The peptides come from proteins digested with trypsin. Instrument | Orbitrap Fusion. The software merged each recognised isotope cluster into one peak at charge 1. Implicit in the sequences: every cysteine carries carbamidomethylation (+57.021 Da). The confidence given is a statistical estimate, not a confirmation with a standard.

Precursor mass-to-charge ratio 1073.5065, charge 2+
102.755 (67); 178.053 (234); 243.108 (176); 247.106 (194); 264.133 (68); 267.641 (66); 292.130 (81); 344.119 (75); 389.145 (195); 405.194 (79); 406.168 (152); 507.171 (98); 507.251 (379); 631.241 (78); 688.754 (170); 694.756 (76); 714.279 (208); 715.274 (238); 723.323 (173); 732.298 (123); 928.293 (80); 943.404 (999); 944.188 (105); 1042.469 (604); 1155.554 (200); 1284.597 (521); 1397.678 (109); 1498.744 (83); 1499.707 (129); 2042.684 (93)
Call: QYNQNTIEIVGYTDSTGSR
Estimated confidence: 0.99
Theoretical neutral mass: 2144.9974 Da
Matched intensity: 67%
Bonds covered: 10 of 18
Neutral mass: 2144.998 Da
Order not shown by the fragments: Q1-Y2, Q4-N5, G11-Y12, T13-D14, S15-R19
Fragment annotation:
internal-NQ 243.108
a2 264.133
b2 292.130
b3-NH3 389.145
b3 406.168
y5 507.251
b5-NH3 631.241
y7 723.323
b6-NH3 732.298
y9 943.404
y10 1042.469
y11 1155.554
y12 1284.597
y13 1397.678
y14 1498.744